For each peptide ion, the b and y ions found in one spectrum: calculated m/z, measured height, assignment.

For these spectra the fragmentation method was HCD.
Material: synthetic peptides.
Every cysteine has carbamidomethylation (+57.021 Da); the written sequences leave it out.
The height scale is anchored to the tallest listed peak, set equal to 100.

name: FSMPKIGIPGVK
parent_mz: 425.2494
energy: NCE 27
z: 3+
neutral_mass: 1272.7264
msms:
  147.113: 9  # y1
  200.631: 16  # y4^2
  235.108: 18  # b2
  246.181: 3  # y2
  303.203: 4  # y3
  381.204: 1  # b7^2
  400.255: 56  # y4
  406.274: 14  # y8^2
  454.800: 100  # y9^2
  513.340: 3  # y5
  520.320: 32  # y10^2
  563.836: 53  # y11^2
  570.361: 29  # y6
  683.445: 30  # y7
  761.401: 9  # b7
  811.540: 9  # y8
  874.486: 2  # b8
  908.593: 18  # y9

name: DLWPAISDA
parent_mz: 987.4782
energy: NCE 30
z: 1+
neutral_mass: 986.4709
msms:
  205.082: 4  # y2
  229.118: 6  # b2
  292.114: 12  # y3
  405.198: 14  # y4
  415.198: 28  # b3
  476.235: 4  # y5
  512.250: 17  # b4
  573.288: 100  # y6
  583.287: 10  # b5
  759.367: 10  # y7

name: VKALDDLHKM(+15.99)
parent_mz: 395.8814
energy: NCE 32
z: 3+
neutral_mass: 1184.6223
msms:
  166.053: 51  # y1
  216.107: 20  # y3^2
  228.171: 12  # b2
  272.649: 37  # y4^2
  294.148: 53  # y2
  330.163: 10  # y5^2
  387.676: 21  # y6^2
  431.207: 74  # y3
  444.218: 47  # y7^2
  479.737: 39  # y8^2
  543.784: 26  # y9^2
  544.291: 41  # y4
  642.346: 11  # b6
  659.318: 30  # y5
  774.345: 100  # y6
  887.429: 19  # y7
  958.466: 17  # y8

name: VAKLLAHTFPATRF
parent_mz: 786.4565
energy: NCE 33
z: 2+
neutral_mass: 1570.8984
msms:
  166.086: 4  # y1
  171.113: 5  # b2
  299.208: 19  # b3
  322.187: 5  # y2
  412.292: 56  # b4
  423.235: 5  # y3
  488.754: 8  # y8^2
  494.272: 4  # y4
  524.272: 4  # y9^2
  525.376: 23  # b5
  580.814: 10  # y10^2
  591.325: 42  # y5
  596.413: 18  # b6
  637.356: 14  # y11^2
  701.404: 25  # y12^2
  703.917: 6  # b13^2
  733.472: 17  # b7
  736.922: 14  # y13^2
  738.393: 35  # y6
  834.520: 9  # b8
  839.441: 62  # y7
  976.500: 99  # y8
  981.588: 8  # b9
  1047.537: 100  # y9
  1160.621: 64  # y10
  1273.705: 31  # y11
  1401.800: 3  # y12

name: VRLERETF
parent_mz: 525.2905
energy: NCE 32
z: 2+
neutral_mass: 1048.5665
msms:
  166.086: 68  # y1
  256.177: 20  # b2
  267.134: 36  # y2
  327.706: 27  # b5^2
  392.227: 35  # b6^2
  442.751: 30  # b7^2
  475.756: 11  # y7^2
  498.303: 26  # b4
  552.278: 29  # y4
  681.320: 29  # y5
  794.404: 100  # y6

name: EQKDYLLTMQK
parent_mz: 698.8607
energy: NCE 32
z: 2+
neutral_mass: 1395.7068
msms:
  147.113: 41  # y1
  258.108: 22  # b2
  275.171: 45  # y2
  386.203: 5  # b3
  389.193: 7  # b6^2
  406.212: 51  # y3
  501.230: 12  # b4
  507.260: 100  # y4
  570.310: 37  # y9^2
  620.344: 68  # y5
  634.339: 5  # y10^2
  664.294: 6  # b5
  733.428: 45  # y6
  777.378: 7  # b6
  890.462: 4  # b7
  896.491: 53  # y7
  991.509: 5  # b8
  1011.518: 89  # y8
  1139.613: 55  # y9
  1250.609: 4  # b10

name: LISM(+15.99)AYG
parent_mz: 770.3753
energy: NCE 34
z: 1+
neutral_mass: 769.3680
msms:
  227.175: 40  # b2
  239.103: 16  # y2
  310.140: 26  # y3
  314.207: 58  # b3
  457.175: 40  # y4
  461.243: 40  # b4
  532.280: 100  # b5
  544.207: 49  # y5
  695.343: 20  # b6